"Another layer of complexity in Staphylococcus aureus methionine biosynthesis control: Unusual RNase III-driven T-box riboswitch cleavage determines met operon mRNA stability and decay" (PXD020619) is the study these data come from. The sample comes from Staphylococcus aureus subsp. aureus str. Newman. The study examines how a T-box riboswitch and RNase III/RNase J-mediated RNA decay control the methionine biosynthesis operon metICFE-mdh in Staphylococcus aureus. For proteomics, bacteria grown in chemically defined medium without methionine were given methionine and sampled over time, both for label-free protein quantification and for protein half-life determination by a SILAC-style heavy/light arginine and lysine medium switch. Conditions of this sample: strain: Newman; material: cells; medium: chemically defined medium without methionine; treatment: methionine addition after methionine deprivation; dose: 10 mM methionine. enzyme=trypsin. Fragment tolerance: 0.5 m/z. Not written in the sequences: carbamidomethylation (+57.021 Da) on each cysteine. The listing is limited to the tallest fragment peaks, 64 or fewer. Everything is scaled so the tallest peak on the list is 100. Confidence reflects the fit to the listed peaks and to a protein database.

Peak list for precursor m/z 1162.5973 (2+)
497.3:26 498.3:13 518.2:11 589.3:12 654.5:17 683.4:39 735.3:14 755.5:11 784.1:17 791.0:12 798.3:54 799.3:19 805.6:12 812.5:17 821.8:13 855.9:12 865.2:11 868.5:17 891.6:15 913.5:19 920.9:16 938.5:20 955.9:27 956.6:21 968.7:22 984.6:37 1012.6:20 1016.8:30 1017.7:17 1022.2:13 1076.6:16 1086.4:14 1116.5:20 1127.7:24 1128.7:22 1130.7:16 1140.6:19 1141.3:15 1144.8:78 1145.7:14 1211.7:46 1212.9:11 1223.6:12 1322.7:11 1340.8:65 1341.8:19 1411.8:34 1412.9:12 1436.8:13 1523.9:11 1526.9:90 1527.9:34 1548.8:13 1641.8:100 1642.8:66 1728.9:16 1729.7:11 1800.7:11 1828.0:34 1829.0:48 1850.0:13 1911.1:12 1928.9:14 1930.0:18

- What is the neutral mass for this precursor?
  With 1.00728 as the proton mass, (m/z − 1.00728) × 2 = 2323.180 Da.

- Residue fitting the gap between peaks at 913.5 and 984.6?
  The peaks are 71.1 apart, matching alanine (A) with residue mass 71.0.

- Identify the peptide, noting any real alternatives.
  YQALLVNR[+10.0083]NEEADDSVTIAGK[+8.0142] 99%

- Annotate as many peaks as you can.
  497.3 y5 | 589.3 b5 | 683.4 y7 | 868.5 y16(2+) | 913.5 y9 | 968.7 b8 | 984.6 y10 | 1211.7 b10 | 1212.9 b10+i | 1322.7 b11-H2O | 1340.8 b11 | 1341.8 b11+i | 1411.8 b12 | 1412.9 b12+i | 1526.9 b13 | 1527.9 b13+i | 1641.8 b14 | 1642.8 b14+i | 1728.9 b15 | 1729.7 b15+i | 1828.0 b16 | 1911.1 b17-H2O | 1928.9 b17 | 1930.0 b17+i